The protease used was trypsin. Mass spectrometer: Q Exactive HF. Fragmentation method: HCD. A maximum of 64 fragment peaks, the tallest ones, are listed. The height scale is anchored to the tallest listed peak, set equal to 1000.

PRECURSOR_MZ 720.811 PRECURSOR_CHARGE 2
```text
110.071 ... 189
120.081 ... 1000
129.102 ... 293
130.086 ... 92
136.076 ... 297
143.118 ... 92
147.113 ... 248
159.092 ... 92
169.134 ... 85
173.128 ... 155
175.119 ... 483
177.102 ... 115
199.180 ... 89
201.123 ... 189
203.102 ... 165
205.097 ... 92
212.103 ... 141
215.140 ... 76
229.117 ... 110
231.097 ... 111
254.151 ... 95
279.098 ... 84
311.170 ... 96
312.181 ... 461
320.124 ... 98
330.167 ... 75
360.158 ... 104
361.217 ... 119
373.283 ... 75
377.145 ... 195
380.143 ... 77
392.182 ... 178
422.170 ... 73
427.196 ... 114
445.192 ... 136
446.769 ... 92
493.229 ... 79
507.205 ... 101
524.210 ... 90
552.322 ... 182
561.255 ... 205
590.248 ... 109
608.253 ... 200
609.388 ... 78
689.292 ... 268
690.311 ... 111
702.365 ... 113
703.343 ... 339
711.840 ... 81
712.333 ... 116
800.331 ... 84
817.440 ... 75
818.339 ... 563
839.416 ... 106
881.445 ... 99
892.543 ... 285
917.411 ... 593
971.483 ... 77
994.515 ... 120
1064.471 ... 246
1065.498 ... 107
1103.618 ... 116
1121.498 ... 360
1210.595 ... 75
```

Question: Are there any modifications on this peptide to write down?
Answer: Yes, the peptide bears deamidation on N1.

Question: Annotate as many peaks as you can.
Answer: 110.071 -> immonium H, 120.081 -> immonium F, 175.119 -> y1, 177.102 -> internal GF-CO, 201.123 -> internal VE-CO, 205.097 -> internal GF, 229.117 -> internal VE, 312.181 -> y2, 320.124 -> b3, 377.145 -> b4, 427.196 -> y3, 524.210 -> b5, 561.255 -> y9++, 689.292 -> y5, 800.331 -> y6-H2O, 818.339 -> y6, 917.411 -> y7, 1064.471 -> y8, 1121.498 -> y9

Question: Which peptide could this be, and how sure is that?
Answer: N[Deamidated]GFGFVEFDDHR (prob. 98%)

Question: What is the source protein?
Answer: Serine/arginine-rich splicing factor 5 (SMAX5B_009144, A0A2U9CHP3), residues 37 to 48; it is shared, with other genes numbering 2.